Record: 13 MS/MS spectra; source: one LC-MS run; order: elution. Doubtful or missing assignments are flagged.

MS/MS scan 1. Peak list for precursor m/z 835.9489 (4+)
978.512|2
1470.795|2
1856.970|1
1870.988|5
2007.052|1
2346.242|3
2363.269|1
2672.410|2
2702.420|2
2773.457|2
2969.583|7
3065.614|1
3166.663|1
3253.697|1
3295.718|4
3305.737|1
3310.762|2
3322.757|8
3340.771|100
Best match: unassigned

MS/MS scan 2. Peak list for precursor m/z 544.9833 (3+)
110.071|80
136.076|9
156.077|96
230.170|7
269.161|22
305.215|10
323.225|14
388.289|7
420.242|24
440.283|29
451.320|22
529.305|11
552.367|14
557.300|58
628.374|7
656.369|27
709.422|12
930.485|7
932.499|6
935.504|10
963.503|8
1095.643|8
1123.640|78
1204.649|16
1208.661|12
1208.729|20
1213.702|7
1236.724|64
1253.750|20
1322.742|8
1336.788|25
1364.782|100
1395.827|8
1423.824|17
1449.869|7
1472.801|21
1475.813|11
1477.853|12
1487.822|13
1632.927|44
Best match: no reliable match

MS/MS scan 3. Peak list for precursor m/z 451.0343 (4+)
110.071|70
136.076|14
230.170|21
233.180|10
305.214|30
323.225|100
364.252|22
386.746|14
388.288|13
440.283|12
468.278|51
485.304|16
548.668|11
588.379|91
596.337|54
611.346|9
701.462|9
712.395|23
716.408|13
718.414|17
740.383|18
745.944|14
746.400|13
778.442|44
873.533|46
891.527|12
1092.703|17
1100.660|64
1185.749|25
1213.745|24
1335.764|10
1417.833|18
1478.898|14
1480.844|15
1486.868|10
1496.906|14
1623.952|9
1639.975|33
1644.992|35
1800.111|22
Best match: no confident match

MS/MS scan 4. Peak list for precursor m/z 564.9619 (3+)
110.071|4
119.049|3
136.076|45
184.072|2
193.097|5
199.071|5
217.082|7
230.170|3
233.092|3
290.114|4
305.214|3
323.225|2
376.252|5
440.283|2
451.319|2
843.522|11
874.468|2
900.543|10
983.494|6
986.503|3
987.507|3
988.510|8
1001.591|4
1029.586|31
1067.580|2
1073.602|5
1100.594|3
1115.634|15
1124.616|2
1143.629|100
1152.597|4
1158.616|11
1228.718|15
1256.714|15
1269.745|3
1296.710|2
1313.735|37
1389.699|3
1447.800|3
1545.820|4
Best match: no peptide assigned

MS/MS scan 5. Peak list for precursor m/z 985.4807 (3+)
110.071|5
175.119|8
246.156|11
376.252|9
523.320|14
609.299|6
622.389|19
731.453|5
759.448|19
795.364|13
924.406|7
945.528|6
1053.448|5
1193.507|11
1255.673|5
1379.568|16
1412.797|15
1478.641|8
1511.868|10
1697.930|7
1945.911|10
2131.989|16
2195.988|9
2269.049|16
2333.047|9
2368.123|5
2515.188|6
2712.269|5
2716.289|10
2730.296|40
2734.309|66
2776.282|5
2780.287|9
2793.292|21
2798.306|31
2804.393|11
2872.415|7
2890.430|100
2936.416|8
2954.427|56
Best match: unknown

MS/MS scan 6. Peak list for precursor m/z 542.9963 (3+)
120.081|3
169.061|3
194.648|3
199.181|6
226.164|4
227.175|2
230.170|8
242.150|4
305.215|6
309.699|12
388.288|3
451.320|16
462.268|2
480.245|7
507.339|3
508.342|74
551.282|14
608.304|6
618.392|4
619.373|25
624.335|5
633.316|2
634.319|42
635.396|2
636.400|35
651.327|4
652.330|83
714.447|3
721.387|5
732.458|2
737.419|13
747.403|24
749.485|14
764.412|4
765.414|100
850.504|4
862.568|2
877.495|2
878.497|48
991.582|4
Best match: [+304.2071]-MESLLAGIGK[+304.2071], 35%; [+304.2071]-MELSLAGIGK[+304.2071], 25%
The peaks leave doubt about the order of one residue pair.
Fragment ions, taking the likeliest candidate: b4 at 765.41; b3 at 652.33; y2 at 508.34; b5 at 878.50; b3-H2O at 634.32; b4-H2O at 747.40; y1 at 451.32; y5 at 749.49; a4 at 737.42; tag ion at 305.22; int LL-CO at 199.18; a3 at 624.34; int LAG at 242.15; y1^2 at 226.16; a5 at 850.50; int LL at 227.18; y5-NH3 at 732.46; y6 at 862.57

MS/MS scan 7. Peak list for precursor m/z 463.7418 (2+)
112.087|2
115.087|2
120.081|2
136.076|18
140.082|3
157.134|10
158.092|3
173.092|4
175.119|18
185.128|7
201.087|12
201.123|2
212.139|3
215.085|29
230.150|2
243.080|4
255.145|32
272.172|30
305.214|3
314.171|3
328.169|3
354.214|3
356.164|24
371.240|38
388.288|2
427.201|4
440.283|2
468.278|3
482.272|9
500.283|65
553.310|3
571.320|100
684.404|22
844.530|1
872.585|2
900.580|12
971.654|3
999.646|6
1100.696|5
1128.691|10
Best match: [+42.0106]-M[+15.9949]ALSPPPR, 35%
Fragment ions: y2-NH3 at 255.15; y2 at 272.17; b3-H2O at 356.16; y1 at 175.12; b2-H2O at 243.08; y1-NH3 at 158.09; y5 at 553.31; immonium R-NH3 at 112.09

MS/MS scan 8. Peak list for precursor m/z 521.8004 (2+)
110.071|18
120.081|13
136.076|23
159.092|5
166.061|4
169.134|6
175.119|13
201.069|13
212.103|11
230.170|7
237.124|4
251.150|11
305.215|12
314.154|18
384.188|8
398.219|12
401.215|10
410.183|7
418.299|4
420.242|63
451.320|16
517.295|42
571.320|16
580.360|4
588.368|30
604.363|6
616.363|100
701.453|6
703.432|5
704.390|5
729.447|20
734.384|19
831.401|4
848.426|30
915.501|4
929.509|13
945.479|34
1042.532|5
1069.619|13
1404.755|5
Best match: unknown

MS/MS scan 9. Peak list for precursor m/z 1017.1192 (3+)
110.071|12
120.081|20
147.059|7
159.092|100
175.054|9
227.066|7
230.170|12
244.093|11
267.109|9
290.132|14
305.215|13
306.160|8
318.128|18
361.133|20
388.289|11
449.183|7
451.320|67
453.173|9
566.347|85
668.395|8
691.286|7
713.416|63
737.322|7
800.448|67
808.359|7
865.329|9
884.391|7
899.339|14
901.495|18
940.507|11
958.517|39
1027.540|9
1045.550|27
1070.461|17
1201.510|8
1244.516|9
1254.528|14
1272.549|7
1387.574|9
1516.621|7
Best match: unknown

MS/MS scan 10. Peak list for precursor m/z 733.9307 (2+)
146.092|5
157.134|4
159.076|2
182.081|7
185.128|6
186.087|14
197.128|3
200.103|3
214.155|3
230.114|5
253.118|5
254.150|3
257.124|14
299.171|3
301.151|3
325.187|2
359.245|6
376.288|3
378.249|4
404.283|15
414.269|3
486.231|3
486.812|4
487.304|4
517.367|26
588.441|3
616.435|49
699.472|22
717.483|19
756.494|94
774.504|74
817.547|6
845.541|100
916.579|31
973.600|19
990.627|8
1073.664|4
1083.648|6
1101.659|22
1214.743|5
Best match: none found

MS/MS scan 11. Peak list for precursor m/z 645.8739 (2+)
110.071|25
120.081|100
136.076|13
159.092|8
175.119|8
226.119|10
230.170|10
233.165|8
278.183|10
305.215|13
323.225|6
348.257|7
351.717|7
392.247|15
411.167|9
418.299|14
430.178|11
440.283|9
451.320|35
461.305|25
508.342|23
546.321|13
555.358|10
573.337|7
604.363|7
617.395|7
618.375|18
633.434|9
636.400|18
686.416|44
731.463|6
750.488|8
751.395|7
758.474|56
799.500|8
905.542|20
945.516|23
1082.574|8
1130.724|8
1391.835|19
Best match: unknown

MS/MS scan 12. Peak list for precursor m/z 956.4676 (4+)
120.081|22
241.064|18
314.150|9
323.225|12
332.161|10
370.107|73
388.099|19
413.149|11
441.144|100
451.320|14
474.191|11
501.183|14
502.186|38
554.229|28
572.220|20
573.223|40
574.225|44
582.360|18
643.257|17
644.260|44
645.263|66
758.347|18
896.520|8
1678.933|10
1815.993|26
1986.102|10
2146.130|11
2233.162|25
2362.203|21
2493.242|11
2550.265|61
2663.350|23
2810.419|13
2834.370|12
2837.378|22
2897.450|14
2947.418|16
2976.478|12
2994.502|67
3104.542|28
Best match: unidentified

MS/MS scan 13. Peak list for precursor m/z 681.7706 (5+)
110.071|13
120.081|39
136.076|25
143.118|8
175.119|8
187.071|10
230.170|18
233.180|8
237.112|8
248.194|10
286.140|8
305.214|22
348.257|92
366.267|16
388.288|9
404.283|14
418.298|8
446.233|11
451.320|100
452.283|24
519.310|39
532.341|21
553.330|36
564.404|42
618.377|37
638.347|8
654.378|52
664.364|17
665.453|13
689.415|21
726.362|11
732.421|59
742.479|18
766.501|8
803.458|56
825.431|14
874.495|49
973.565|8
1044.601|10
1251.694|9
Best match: [+304.2071]-VDVNAAVAMGEVILAVC[+57.0215]HPDC[+57.0215]ITTIK[+304.2071], 99%
Error: +0.1 ppm
From protein: Microtubule-actin cross-linking factor 1 (Macf1, D3ZHV2)
Location: 4866-4891
Order not fixed by the main ion series: M9-H18, P19-I22
Fragment ions: y1 at 451.32; b4 at 732.42; b5 at 803.46; b6 at 874.50; y2 at 564.40; b2 at 519.31; b3 at 618.38; tag ion at 305.21; b1 at 404.28; y3 at 665.45; immonium H at 110.07; int GE at 187.07; b8 at 1044.60; y8 at 1251.69; int GEV at 286.14; b7 at 973.57; y4 at 766.50

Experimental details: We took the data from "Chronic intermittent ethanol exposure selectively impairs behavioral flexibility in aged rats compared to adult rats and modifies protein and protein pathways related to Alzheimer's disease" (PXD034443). Origin (species): Rattus norvegicus. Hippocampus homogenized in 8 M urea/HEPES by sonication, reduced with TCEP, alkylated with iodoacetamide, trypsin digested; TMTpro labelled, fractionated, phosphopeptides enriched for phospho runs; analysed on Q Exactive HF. The sample: material: hippocampus; time: young adult (8 weeks old at start); tmt mix: ethanol gavage and water gavage rats; fraction: 10. Enzyme used for proteolysis: trypsin. The measurements were made on Q Exactive HF.